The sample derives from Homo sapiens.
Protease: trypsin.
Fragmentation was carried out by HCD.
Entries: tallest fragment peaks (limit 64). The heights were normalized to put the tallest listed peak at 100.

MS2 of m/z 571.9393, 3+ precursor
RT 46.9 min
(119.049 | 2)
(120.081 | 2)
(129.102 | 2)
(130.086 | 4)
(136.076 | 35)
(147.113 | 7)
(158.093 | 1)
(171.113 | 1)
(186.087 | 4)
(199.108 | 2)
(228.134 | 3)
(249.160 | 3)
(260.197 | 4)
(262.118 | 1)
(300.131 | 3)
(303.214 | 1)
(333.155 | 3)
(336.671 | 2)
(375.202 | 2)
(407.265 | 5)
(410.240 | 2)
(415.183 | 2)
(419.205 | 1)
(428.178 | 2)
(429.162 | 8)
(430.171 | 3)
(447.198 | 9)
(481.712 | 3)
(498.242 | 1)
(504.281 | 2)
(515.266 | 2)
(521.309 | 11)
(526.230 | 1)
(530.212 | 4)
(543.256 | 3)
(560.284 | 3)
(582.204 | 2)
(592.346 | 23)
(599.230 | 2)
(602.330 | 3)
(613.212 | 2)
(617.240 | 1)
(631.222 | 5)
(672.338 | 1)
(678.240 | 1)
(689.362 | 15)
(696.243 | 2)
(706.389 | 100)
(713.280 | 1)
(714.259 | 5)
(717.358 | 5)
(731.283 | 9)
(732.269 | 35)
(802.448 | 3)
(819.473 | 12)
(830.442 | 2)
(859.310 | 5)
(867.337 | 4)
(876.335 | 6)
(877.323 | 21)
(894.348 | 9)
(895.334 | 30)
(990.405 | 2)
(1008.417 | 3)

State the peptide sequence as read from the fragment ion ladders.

At charge 3+, a precursor m/z of 571.9393 gives a neutral mass of 1712.796 Da.

y series, read from the C-terminus, beginning at water plus a proton (19.018):
y1 147.113: +128.095 = K
y2 260.197: +113.084 = L/I
y3 407.265: +147.068 = F
y4 521.309: +114.044 = N
y5 592.346: +71.037 = A
y6 706.389: +114.043 = N
y7 819.473: +113.084 = L/I
Between the last y ion and the whole peptide (MH+): 894.33 = a gap, not read here

b series, reading in from the N-terminus, initial value a proton (1.007):
b2 199.108: +198.101 = a gap (could be P + T, in either order)
b4 415.183: +216.075 = a gap (could be D + T, or E + S, in either order)
b5 530.212: +115.029 = D
b6 617.240: +87.028 = S
b7 732.269: +115.029 = D
b8 895.334: +163.065 = Y
b9 1008.417: +113.083 = L/I

These singly charged ions give only part of the sequence: {198.101}{216.075}DSDYLNANFLK. Read L as L or I.

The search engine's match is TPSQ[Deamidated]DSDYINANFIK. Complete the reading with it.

The gap of 198.101 is TP, calculated 198.100.
The gap of 216.075 is SQ[Deamidated], calculated 216.075.
Peptide mass: 1712.789 Da (calculated).

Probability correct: 99%
Matched peaks:
  120.08 imm. F
  129.10 y1-H2O
  130.09 y1-NH3
  136.08 imm. Y
  147.11 y1
  158.09 NA-CO internal
  171.11 a2
  186.09 NA internal
  199.11 b2
  228.13 IN internal
  260.20 y2
  262.12 NF internal
  300.13 NAN internal
  333.16 ANF internal
  375.20 NFI internal
  407.27 y3
  410.24 y7++
  415.18 b4
  429.16 PSQ[Deamidated]D internal
  447.20 NANF internal
  504.28 y4-NH3
  521.31 y4
  530.21 b5
  592.35 y5
  599.23 b6-H2O
  617.24 b6
  631.22 PSQ[Deamidated]DSD internal
  689.36 y6-NH3
  706.39 y6
  714.26 b7-H2O
  732.27 b7
  802.45 y7-NH3
  819.47 y7
  867.34 a8
  877.32 b8-H2O
  895.33 b8
  990.41 b9-H2O
  1008.42 b9